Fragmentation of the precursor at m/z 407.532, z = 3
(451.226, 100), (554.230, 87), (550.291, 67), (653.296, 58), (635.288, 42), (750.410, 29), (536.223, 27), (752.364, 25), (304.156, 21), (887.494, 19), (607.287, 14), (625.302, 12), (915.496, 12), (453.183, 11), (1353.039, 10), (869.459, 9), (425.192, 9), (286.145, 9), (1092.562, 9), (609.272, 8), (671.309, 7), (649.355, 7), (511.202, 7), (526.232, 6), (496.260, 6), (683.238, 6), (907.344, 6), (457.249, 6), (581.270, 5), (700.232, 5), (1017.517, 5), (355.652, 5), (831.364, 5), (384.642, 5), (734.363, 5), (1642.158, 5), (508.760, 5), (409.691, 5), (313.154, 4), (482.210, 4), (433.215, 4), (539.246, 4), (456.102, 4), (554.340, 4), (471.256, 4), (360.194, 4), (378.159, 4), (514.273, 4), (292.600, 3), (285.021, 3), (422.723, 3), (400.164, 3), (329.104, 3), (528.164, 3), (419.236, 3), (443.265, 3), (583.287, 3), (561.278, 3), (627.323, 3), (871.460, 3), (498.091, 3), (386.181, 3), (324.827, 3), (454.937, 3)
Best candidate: EGFHTVVFER
Probability correct: 90%
Molecular formula: C56H81N15O16; Explained intensity: 58%; Backbone bonds with an ion: 5 of 9; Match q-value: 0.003; Order not fixed by the main ion series: E1-H4, E9-R10
Explained peaks: 286.145 y2-H2O; 304.156 y2; 386.181 internal-FHT; 433.215 y3-H2O; 451.226 y3; 453.183 b4-H2O; 508.760 y8-H2O 2+; 550.291 y4; 554.230 b5-H2O; 649.355 y5; 653.296 b6-H2O; 671.309 b6; 750.410 y6; 752.364 b7-H2O; 869.459 y7-H2O; 1017.517 y8-NH3

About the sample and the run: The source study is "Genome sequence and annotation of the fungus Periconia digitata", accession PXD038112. Species: Periconia digitata. Protease: trypsin. Recorded on timsTOF Pro.